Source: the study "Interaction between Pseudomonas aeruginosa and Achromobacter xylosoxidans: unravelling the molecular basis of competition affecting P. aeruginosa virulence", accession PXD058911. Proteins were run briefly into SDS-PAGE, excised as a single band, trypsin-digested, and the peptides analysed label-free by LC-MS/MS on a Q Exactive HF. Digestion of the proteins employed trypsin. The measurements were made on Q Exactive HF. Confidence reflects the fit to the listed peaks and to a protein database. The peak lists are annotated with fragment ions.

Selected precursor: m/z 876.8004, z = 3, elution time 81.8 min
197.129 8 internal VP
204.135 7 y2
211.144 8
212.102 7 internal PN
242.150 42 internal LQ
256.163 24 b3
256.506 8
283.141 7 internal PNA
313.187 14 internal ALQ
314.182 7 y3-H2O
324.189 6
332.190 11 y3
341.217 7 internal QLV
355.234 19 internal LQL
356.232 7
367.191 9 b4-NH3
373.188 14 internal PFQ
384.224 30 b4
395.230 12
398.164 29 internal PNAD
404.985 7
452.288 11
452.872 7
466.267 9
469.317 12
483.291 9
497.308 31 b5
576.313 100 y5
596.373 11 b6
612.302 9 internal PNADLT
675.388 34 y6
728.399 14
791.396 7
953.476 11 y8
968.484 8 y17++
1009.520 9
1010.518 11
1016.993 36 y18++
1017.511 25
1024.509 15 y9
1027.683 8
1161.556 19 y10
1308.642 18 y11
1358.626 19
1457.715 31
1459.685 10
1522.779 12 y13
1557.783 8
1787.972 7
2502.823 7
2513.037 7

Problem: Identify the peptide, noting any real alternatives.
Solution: AALQLVPNADLTLFHAYDVPFQGK (99%)